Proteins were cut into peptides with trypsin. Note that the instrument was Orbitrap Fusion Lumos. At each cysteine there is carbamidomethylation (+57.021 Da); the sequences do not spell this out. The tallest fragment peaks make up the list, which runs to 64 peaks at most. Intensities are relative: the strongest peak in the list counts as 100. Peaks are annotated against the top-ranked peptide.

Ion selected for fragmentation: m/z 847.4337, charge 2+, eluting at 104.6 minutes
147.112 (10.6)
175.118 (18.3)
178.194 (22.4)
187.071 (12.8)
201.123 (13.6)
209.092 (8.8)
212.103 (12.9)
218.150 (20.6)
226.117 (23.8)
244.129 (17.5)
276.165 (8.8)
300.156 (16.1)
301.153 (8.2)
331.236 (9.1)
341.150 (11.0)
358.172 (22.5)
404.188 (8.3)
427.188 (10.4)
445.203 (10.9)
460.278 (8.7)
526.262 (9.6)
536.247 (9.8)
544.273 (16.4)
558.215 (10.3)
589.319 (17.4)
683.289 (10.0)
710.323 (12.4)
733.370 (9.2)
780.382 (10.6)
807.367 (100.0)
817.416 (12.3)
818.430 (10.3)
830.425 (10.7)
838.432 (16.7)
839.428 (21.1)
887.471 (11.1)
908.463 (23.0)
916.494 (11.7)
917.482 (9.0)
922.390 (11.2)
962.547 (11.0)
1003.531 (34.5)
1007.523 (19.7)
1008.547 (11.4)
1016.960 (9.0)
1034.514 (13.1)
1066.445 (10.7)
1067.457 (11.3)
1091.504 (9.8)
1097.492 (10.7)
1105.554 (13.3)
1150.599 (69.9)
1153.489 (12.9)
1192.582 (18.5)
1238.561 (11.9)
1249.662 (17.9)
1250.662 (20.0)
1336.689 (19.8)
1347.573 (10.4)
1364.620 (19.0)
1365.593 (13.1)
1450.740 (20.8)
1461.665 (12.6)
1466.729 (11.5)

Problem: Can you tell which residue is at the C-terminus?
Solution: Lysine (K)

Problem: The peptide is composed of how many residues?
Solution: 15 residues.

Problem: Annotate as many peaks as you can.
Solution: 1150.599 = y10+; 1003.531 = y9+; 226.117 = b2-H2O+; 358.172 = b3+; 1450.740 = y13+; 218.150 = y2+; 1250.662 = y11+ 13C; 1336.689 = y12+; 1249.662 = y11+; 244.129 = b2+; 589.319 = y5+; 838.432 = precursor-H2O++; 544.273 = b5+; 201.123 = y2-NH3+; 1105.554 = b10+; 916.494 = y8+; 341.150 = b3-NH3+; 445.203 = b4+; 147.112 = y1+; 526.262 = b5-H2O+; 331.236 = y3+; 460.278 = y4+; 301.153 = int NSV

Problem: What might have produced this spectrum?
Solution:
1. DKNSVFSVLDEEIAK - high, 99%
Probable co-eluting peptide: GELLGCFGLTEPNSGSDPSSMETR, charge 3, m/z 847.71; its peaks: 175.118 = y1+; 187.071 = b2+; 276.165 = y2+; 300.156 = b3+; 536.247 = y4+; 807.367 = y7+; 922.390 = y8+; 1066.445 = y10+